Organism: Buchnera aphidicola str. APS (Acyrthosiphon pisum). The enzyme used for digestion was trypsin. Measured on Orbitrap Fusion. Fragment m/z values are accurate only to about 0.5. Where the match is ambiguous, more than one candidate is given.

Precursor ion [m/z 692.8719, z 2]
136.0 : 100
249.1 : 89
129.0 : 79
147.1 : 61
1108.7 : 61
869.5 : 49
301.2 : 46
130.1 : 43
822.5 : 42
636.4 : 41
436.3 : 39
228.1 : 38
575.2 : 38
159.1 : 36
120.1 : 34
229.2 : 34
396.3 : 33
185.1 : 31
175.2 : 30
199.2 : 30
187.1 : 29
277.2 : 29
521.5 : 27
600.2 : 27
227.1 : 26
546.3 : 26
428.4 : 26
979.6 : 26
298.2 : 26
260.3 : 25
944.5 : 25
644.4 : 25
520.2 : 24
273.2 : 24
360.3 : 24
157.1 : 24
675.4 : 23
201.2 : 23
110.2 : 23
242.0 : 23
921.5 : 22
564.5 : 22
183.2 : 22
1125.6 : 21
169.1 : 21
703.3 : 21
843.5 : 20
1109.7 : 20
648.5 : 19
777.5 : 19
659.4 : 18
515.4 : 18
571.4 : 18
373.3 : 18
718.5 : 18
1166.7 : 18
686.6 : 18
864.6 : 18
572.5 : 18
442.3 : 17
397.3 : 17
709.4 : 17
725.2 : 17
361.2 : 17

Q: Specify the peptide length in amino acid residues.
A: It has 11 residues.

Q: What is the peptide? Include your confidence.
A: IYEDTDKFLLK [confident, 99%]

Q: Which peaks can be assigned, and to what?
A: immonium F at 120.1, y1-H2O+ at 129.0, immonium Y at 136.0, y1+ at 147.1, a2+ at 249.1, y2+ at 260.3, b2+ at 277.2, y3+ at 373.3, y4+ at 520.2, b4+ at 521.5, y10++ at 636.4, y5+ at 648.5, y7+ at 864.6, y8+ at 979.6, y9+ at 1108.7, y9+ isotope at 1109.7, b9+ at 1125.6

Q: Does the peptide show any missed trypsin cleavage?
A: No cut occurred after K7, so the count is 1.

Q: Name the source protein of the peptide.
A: Bifunctional aspartokinase/homoserine dehydrogenase (thrA, P57290), residues 712 to 722.

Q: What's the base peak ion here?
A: The m/z 136.0 peak is immonium Y, meaning the immonium ion of tyrosine.

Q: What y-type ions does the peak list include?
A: y1, y2, y3, y4, y5, y7, y8, y9 and y10.